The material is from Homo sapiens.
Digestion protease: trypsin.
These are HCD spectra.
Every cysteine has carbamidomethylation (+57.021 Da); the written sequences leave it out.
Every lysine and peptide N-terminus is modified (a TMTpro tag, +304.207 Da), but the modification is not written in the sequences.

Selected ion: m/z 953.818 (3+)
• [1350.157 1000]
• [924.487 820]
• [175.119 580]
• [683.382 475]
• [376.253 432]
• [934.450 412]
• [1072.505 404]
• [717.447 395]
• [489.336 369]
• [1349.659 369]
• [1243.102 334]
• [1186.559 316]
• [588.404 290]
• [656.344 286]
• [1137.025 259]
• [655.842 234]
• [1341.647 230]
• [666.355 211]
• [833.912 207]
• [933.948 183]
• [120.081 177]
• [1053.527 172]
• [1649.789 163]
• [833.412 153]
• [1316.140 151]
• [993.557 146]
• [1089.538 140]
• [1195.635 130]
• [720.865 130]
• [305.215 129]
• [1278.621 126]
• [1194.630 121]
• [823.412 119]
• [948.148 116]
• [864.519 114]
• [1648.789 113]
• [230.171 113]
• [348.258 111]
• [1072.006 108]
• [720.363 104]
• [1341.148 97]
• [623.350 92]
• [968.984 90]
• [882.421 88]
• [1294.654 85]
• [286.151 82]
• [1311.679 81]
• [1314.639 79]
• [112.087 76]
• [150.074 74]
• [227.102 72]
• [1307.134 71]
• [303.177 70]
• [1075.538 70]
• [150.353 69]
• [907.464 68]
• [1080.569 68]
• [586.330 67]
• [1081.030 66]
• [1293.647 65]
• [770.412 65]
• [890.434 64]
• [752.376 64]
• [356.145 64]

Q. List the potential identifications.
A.
1. ALVEFESNPEETREPGSPPSVQR, probability 99%

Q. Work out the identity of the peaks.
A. 112.087 is R-NH3 immonium, 120.081 is F immonium, 175.119 is y1, 227.102 is PE internal, 286.151 is y2-NH3, 303.177 is y2, 305.215 is tag ion, 348.258 is a1, 356.145 is PEE internal, 376.253 is b1, 489.336 is b2, 586.330 is y5, 588.404 is b3, 655.842 is y12²⁺, 656.344 is y12²⁺ M+1, 666.355 is y6-NH3, 683.382 is y6, 717.447 is b4, 720.363 is y13²⁺, 720.865 is y13²⁺ M+1, 770.412 is y7, 833.412 is y15²⁺, 833.912 is y15²⁺ M+1, 864.519 is b5, 890.434 is y16²⁺, 907.464 is y9-NH3, 924.487 is y9, 933.948 is y17²⁺, 948.148 is p-NH3³⁺, 993.557 is b6, 1053.527 is y10, 1072.006 is y19²⁺, 1194.630 is b8, 1195.635 is b8 M+1, 1293.647 is y12-NH3, 1294.654 is y12-NH3 M+1, 1648.789 is y15-NH3, 1649.789 is y15-NH3 M+1

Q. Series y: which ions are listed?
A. y1, y2, y5, y6, y7, y9, y10, y12, y13, y15, y16, y17 and y19.

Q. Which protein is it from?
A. Coiled-coil domain-containing protein 86 (CCDC86, Q9H6F5), residues 31 to 53.